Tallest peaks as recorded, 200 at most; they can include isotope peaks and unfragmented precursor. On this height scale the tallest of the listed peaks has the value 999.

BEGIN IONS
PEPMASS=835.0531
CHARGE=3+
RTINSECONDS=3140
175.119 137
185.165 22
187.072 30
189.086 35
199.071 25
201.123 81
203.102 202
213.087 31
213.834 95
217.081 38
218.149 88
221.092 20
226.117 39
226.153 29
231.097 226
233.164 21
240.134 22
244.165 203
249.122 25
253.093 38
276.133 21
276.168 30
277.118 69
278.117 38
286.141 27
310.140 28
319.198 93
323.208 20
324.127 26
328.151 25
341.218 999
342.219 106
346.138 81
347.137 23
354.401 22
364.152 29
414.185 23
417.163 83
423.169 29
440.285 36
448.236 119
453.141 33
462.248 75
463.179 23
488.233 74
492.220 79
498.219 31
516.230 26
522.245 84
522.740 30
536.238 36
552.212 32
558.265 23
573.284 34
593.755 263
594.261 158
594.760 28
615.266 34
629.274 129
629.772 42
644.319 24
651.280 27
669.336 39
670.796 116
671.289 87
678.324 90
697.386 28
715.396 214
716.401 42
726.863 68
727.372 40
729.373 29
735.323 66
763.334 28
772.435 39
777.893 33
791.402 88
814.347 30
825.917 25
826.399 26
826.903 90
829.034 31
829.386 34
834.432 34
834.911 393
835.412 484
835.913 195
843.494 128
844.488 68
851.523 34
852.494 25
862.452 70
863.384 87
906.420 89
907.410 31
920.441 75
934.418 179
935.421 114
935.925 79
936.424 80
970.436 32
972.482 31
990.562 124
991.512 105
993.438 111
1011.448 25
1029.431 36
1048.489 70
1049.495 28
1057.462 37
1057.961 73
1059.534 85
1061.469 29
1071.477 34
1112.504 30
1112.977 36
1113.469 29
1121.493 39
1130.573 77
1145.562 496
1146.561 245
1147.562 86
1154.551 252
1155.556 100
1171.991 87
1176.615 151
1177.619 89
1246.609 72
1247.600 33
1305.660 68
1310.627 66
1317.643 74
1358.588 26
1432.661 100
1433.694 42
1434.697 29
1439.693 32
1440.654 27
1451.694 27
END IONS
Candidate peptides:
1. GRYDGWQAHDATPQELSEGVMR | 99%
Modifications: none; Formula: C106H159N33O36S; Calculated mass: 2502.1346 Da; Mass error: +1.1 ppm; Share of listed intensity explained: 29%; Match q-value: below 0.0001; Protein: Transglutaminase-like domain-containing protein (DPMN_180250, A0A9D4EDV7); Position in protein: 392-413; Organism: Dreissena polymorpha
What each peak is: 175.119: y1; 462.248: y4; 678.324: y6; 791.402: y7; 920.441: y8; 1145.562: y10; 573.284: y10++; 1246.609: y11; 1317.643: y12; 1432.661: y13; 492.220: b4; 735.323: b6; 863.384: b7; 934.418: b8; 1071.477: b9; 536.238: b9++; 593.755: b10++; 629.274: b11++; 1358.588: b12; 670.796: b12-H2O++; 671.289: b12-NH3++; 906.420: a8; 829.386: precursor-NH3+++; 286.141: internal EGV; 594.261: b10++ 13C; 594.760: b10++ 13C2; 629.772: b11++ 13C; 935.421: b8 13C; 936.424: b8 13C2; 1146.561: y10 13C; 1147.562: y10 13C2
Looks chimeric with: DTFEGEFKGPIETAK, charge 2, m/z 834.91; its peaks: 217.081: b2; 218.149: y2; 319.198: y3; 364.152: b3; 715.396: y7; 843.494: y8; 990.562: y9; 1011.448: b9; 1305.660: y12

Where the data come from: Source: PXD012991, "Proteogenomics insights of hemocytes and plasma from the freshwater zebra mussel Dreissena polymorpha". Organism: Dreissena polymorpha. Protease used: trypsin. The peptides were measured on Q Exactive.